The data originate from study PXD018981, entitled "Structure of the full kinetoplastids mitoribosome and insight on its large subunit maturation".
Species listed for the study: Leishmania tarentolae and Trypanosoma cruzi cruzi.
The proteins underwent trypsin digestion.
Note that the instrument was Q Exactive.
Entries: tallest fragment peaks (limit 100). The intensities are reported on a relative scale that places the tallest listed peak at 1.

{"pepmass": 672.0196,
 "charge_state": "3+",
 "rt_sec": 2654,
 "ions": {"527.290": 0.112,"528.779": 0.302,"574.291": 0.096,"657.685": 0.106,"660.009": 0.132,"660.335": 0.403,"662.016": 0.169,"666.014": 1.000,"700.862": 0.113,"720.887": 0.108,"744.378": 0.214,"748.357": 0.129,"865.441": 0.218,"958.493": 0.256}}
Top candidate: QRLESAQSRPISSPTGSGR 0.90
Calculated monoisotopic mass: 2013.0352 Da
Precursor error: +0.9 ppm
Cleavages seen: 6 of 18
Protein: Small ribosomal subunit protein uS5 C-terminal domain-containing protein (C3747_40g133, A0A2V2V3D5)
Position in protein: 374-392
Organism: Trypanosoma cruzi
Measured neutral mass: 2013.037 Da
Order taken from the database: Q1-R2, L3-E4, A6-R9, P10-I11, P14-R19
Assignments:
574.29  y6
748.36  y8
958.49  y10
700.86  y14++
744.38  y15++
865.44  y17++
527.29  b4
528.78  b9++
720.89  b13++
666.01  precursor-H2O+++